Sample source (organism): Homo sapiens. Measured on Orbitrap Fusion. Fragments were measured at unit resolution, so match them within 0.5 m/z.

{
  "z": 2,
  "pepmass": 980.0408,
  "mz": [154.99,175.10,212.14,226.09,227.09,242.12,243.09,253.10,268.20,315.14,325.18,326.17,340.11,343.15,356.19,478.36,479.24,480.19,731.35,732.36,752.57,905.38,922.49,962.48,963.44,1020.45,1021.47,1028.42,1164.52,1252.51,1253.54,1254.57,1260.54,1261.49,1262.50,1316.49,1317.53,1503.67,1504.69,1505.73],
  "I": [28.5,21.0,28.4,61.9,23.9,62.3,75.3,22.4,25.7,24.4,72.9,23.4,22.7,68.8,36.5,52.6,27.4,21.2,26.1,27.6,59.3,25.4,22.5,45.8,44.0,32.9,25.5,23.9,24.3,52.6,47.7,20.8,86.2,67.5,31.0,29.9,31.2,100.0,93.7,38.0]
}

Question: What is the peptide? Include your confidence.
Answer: {"IQTLPNQNQSQTQPLLK[Label:13C(6)15N(2)]": "secure, 99%"}

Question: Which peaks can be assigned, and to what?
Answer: y1 = 154.99 | b2 = 242.12 | y2 = 268.20 | a3 = 315.14 | b3-H2O = 325.18 | b3 = 343.15 | y4 = 478.36 | y13^2 = 752.57 | y8-NH3 = 905.38 | y8 = 922.49 | b9-NH3 = 1020.45 | b9-NH3 13C = 1021.47 | y10 = 1164.52 | b11 = 1252.51 | b11 13C = 1253.54 | y13 = 1503.67 | y13 13C = 1504.69

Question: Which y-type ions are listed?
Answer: y1, y2, y4, y8, y10 and y13.